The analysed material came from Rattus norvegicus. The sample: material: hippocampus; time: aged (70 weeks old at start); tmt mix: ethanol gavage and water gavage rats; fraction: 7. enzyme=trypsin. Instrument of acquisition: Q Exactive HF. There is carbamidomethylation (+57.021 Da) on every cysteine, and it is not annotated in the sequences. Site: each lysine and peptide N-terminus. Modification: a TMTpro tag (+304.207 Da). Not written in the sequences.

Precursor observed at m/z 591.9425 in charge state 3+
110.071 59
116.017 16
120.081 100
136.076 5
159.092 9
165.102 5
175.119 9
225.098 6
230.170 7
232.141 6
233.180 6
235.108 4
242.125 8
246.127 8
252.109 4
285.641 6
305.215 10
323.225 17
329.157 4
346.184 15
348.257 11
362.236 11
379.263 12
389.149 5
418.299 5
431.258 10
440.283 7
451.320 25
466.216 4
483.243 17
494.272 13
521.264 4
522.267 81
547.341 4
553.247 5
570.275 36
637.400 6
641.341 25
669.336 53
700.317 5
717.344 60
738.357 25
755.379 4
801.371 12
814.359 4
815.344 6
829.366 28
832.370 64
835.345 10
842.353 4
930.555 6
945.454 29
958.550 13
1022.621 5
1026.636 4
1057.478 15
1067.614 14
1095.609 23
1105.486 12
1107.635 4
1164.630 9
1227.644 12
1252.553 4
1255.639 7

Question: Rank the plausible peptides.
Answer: GCFCLDFSHNGR
Posterior probability: 99%

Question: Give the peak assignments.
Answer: 120.08 imm F, 522.27 b2, 832.37 y7, 717.34 y6, 110.07 imm H, 669.34 b3, 570.28 y5, 945.45 y8, 829.37 b4, 641.34 a3, 483.24 y4, 346.18 y3, 1057.48 b6, 494.27 a2, 801.37 a4, 1105.49 y9, 362.24 b1, 305.22 intact tag, 175.12 y1, 242.13 y4++, 815.34 y7-NH3, 285.64 y5++, 232.14 y2, 225.10 internal SH, 389.15 internal CLD, 553.25 y9++, 700.32 y6-NH3, 466.22 y4-NH3, 329.16 y3-NH3, 235.11 internal FS, 252.11 internal HN, 814.36 y7-H2O, 1252.55 y10

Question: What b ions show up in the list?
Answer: b1, b2, b3, b4 and b6.